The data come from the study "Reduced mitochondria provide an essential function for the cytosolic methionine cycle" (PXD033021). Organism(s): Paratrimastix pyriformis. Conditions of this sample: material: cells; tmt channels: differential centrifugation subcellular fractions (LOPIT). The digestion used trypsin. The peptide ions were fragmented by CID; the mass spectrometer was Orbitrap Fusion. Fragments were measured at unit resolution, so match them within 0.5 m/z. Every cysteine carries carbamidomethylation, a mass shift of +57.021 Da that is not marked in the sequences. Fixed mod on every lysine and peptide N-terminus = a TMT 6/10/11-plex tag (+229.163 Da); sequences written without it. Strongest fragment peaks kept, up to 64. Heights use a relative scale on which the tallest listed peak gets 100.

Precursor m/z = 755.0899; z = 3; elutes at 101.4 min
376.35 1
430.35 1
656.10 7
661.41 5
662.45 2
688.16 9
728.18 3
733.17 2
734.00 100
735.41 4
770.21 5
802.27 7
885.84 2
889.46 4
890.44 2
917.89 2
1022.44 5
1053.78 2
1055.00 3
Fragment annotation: [(661.41, "y4"), (889.46, "y6 +LD"), (917.89, "y14(2+)"), (430.35, "b2 +SL"), (688.16, "b10(2+)"), (735.41, "b11-H2O(2+)"), (662.45, "y4+i"), (890.44, "y6+i")]
Peptide call: SLPQM(+15.99)RPFGDLDTAIK - probable
Molecular formula: C95[13C]8H169N23[15N]2O29S
Theoretical neutral mass: 2262.2448 Da
Precursor mass error: +1.4 ppm
Cleavages seen: 3 of 15
From protein: dihydropyrimidine dehydrogenase (NADP(+)) (PAPYR_2780, A0ABQ8UP25)
Position in protein: 968-983
Organism: Paratrimastix pyriformis
Observed mass: 2262.248 Da